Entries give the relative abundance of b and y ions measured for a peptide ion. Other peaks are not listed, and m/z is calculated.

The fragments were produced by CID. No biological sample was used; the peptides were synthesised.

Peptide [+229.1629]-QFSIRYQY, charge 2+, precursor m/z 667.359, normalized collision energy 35
1024.578 ; intensité 3 (b6)
976.489 ; intensité 45 (y7)
861.514 ; intensité 7 (b5)
829.420 ; intensité 17 (y6)
742.388 ; intensité 6 (y5)
705.413 ; intensité 20 (b4)
629.304 ; intensité 8 (y4)
592.329 ; intensité 25 (b3)
576.822 ; intensité 100 (b7 2+)
512.792 ; intensité 19 (b6 2+)
505.297 ; intensité 22 (b2)
488.748 ; intensité 1 (y7 2+)
473.203 ; intensité 2 (y3)
431.261 ; intensité 35 (b5 2+)
358.229 ; intensité 29 (b1)
310.140 ; intensité 3 (y2)

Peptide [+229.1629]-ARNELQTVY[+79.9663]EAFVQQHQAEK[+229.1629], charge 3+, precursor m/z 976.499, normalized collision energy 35
1958.958 ; intensité 4 (b14)
1830.899 ; intensité 7 (b13)
1786.836 ; intensité 1 (y12)
1731.830 ; intensité 11 (b12)
1584.762 ; intensité 9 (b11)
1543.807 ; intensité 5 (y11)
1513.725 ; intensité 10 (b10)
1414.764 ; intensité 5 (y10)
1384.682 ; intensité 12 (b9)
1343.727 ; intensité 28 (y9)
1314.144 ; intensité 18 (y19 2+)
1276.610 ; intensité 35 (b19 2+)
1236.094 ; intensité 8 (y18 2+)
1212.089 ; intensité 18 (b18 2+)
1196.658 ; intensité 26 (y8)
1179.072 ; intensité 11 (y17 2+)
1176.570 ; intensité 45 (b17 2+)
1141.653 ; intensité 20 (b8)
1114.551 ; intensité 18 (y16 2+)
1112.541 ; intensité 40 (b16 2+)
1097.590 ; intensité 40 (y7)
1058.009 ; intensité 3 (y15 2+)
1044.012 ; intensité 30 (b15 2+)
1042.584 ; intensité 12 (b7)
993.980 ; intensité 10 (y14 2+)
979.982 ; intensité 9 (b14 2+)
969.531 ; intensité 3 (y6)
941.537 ; intensité 100 (b6)
915.953 ; intensité 46 (b13 2+)
893.922 ; intensité 38 (y12 2+)
866.419 ; intensité 83 (b12 2+)
841.473 ; intensité 82 (y5)
813.478 ; intensité 21 (b5)
792.885 ; intensité 75 (b11 2+)
772.407 ; intensité 23 (y11 2+)
757.366 ; intensité 29 (b10 2+)
707.886 ; intensité 27 (y10 2+)
704.414 ; intensité 47 (y4)
700.394 ; intensité 19 (b4)
692.845 ; intensité 21 (b9 2+)
672.367 ; intensité 24 (y9 2+)
598.833 ; intensité 12 (y8 2+)
576.355 ; intensité 47 (y3)
571.351 ; intensité 17 (b3)
549.299 ; intensité 9 (y7 2+)
521.796 ; intensité 7 (b7 2+)
505.318 ; intensité 23 (y2)
485.269 ; intensité 2 (y6 2+)
471.272 ; intensité 4 (b6 2+)
457.308 ; intensité 5 (b2)
421.240 ; intensité 10 (y5 2+)
407.243 ; intensité 1 (b5 2+)
376.276 ; intensité 68 (y1)
301.207 ; intensité 4 (b1)

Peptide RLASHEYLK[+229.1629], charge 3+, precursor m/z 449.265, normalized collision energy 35
857.426 ; intensité 2 (b7)
781.466 ; intensité 9 (y4)
694.363 ; intensité 10 (b6)
652.423 ; intensité 52 (y3)
595.343 ; intensité 10 (y8 2+)
565.320 ; intensité 37 (b5)
538.801 ; intensité 2 (y7 2+)
503.282 ; intensité 2 (y6 2+)
489.360 ; intensité 60 (y2)
485.759 ; intensité 24 (b8 2+)
429.217 ; intensité 100 (b7 2+)
428.262 ; intensité 23 (b4)
391.237 ; intensité 5 (y4 2+)
376.276 ; intensité 74 (y1)
347.685 ; intensité 84 (b6 2+)
341.230 ; intensité 3 (b3)
326.715 ; intensité 4 (y3 2+)
283.164 ; intensité 32 (b5 2+)
270.192 ; intensité 2 (b2)
245.184 ; intensité 6 (y2 2+)
135.600 ; intensité 2 (b2 2+)

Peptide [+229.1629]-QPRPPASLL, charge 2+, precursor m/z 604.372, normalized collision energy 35
1076.641 ; intensité 2 (b8)
963.557 ; intensité 6 (b7)
876.525 ; intensité 3 (b6)
850.515 ; intensité 100 (y8)
753.462 ; intensité 2 (y7)
611.383 ; intensité 12 (b3)
597.361 ; intensité 15 (y6)
538.824 ; intensité 27 (b8 2+)
500.308 ; intensité 3 (y5)
482.282 ; intensité 33 (b7 2+)
455.282 ; intensité 1 (b2)
438.766 ; intensité 8 (b6 2+)
403.255 ; intensité 1 (y4)
358.229 ; intensité 52 (b1)
332.218 ; intensité 3 (y3)
245.186 ; intensité 3 (y2)

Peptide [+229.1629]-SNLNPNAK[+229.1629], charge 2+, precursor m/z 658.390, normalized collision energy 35
999.578 ; intensité 37 (y7)
940.505 ; intensité 31 (b7)
885.536 ; intensité 35 (y6)
869.468 ; intensité 20 (b6)
772.451 ; intensité 85 (y5)
755.425 ; intensité 26 (b5)
561.356 ; intensité 44 (y3)
544.329 ; intensité 100 (b3)
447.313 ; intensité 37 (y2)
443.271 ; intensité 6 (y6 2+)
431.245 ; intensité 65 (b2)
376.276 ; intensité 91 (y1)
317.202 ; intensité 20 (b1)